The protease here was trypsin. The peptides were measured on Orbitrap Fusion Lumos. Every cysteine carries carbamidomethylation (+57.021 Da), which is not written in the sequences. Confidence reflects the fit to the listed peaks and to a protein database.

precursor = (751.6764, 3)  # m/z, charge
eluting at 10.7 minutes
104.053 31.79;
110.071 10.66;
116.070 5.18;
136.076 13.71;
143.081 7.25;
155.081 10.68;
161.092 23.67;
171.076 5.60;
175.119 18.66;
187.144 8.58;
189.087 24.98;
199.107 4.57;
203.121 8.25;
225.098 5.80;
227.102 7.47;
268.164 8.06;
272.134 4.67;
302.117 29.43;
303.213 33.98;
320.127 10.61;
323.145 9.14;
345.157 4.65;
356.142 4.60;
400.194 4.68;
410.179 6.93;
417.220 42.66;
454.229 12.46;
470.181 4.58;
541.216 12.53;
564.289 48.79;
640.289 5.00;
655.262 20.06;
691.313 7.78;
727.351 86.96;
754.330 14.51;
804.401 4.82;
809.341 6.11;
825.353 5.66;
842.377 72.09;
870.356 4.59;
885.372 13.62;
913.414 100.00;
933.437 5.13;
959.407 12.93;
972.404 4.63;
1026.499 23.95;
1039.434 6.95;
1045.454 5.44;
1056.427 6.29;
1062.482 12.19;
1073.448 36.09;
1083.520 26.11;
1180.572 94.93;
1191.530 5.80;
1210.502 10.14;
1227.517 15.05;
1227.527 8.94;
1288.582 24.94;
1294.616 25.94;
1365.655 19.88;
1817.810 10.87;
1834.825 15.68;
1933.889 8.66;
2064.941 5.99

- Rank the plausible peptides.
  TSMVNMSHANPGLADYFGANR
Estimated probability: 0.99

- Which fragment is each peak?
  immonium M 104.053, immonium H 110.071, immonium Y 136.076, int PG 155.081, a2 161.092, b2-H2O 171.076, y1 175.119, b2 189.087, int SH 225.098, int PGL 268.164, y2-NH3 272.134, b3-H2O 302.117, b3 320.127, int HAN 323.145, int MVN 345.157, y4-NH3 400.194, int SHAN 410.179, y4 417.220, int PGLAD 454.229, int NMSH 470.181, y5 564.289, y6 727.351, y7-NH3 825.353, y7 842.377, b8-H2O 870.356, y8 913.414, b9 959.407, y9 1026.499, a10 1045.454, b10-NH3 1056.427, b10 1073.448, y10 1083.520, y11 1180.572, b12-NH3 1210.502, b12 1227.527, y12 1294.616, y13 1365.655, y17-NH3 1817.810, y17 1834.825, y18 1933.889, y19 2064.941

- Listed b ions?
  b2, b3, b9, b10 and b12.

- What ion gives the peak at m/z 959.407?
  Identity of m/z 959.407: b9 - the first 9 residues (TSMVNMSHA), charge 1+.

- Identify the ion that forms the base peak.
  m/z 913.414 is labelled y8, which refers to the last 8 residues (ADYFGANR), charge 1+.